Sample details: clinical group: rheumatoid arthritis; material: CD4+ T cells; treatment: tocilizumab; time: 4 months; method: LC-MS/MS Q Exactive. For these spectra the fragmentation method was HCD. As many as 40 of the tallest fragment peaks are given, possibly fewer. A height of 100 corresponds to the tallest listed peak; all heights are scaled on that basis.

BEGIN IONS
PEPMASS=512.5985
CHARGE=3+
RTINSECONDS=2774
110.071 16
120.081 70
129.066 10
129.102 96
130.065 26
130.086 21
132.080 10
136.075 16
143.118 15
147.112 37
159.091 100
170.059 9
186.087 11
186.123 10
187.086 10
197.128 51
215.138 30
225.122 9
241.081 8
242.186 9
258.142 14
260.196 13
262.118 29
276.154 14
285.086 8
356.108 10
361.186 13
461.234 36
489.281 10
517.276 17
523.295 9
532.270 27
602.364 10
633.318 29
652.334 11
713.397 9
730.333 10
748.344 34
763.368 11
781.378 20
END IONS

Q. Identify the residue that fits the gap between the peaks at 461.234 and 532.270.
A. For a gap of 71.036, the match is alanine (A), with residue mass 71.037.

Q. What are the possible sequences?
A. IKFNVWDTAGQEK [0.99]

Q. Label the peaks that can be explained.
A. 159.091 imm W, 129.102 y1-H2O+, 120.081 imm F, 147.112 y1+, 461.234 y4+, 748.344 y7+, 633.318 y6+, 262.118 int FN, 532.270 y5+, 130.086 y1-NH3+, 258.142 y2-H2O+, 276.154 y2+, 361.186 int FNV, 186.087 int GQ, 730.333 y7-H2O+, 129.066 int AG, 489.281 int KFNV, 186.123 b3-H2O++, 602.364 b5+, 242.186 b2+

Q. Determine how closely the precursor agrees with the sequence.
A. The theoretical value, m/z 512.5999, yields a relative error of -2.8 ppm.